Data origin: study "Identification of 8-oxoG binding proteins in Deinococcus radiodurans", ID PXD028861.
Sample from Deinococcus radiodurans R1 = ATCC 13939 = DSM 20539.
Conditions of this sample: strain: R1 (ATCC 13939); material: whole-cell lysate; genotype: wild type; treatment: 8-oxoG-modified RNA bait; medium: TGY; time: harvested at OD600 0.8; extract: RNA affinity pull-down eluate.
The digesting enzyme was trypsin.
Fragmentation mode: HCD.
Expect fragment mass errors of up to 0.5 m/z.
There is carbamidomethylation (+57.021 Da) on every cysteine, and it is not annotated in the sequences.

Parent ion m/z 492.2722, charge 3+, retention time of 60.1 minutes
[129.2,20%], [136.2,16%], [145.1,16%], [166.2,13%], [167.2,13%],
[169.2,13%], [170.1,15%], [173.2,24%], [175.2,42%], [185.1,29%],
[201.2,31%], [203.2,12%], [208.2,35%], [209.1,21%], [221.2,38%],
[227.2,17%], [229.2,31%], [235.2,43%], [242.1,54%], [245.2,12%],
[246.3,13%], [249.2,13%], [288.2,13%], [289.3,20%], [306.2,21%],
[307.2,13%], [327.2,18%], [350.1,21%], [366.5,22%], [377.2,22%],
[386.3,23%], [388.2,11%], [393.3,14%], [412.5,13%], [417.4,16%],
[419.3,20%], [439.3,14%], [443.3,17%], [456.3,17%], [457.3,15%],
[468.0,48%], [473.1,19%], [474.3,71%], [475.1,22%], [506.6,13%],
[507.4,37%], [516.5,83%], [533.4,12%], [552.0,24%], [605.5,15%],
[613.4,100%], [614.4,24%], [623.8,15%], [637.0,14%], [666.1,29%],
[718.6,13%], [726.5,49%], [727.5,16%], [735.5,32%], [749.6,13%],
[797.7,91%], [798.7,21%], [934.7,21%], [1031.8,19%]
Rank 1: GSDIAPHALPVLER
Estimated probability: 99%
Formula: C65H107N19O20 | Calculated monoisotopic mass: 1473.7940 Da | Precursor mass error: +0.5 ppm | Intensity explained: 42% | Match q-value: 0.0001 | Protein's organism: Deinococcus radiodurans | Measured neutral mass: 1473.795 Da | Order taken from the database: G1-S2, D3-I4, P10-V11, L12-E13
Ion assignments: y(5) 613.4, y(7) 797.7, y(4) or y(9)++ 516.5, b(3)-H2O 242.1, y(6) 726.5, y(8)++ 468.0, y(1) 175.2, y(12)++ 666.1, y(5) isotope 614.4, y(10)++ 552.0, b(8)-H2O++ 366.5, y(8) 934.7, y(7) isotope 798.7, y(9) 1031.8, y(3) 417.4, b(2) 145.1, y(6) isotope 727.5, b(8) 749.6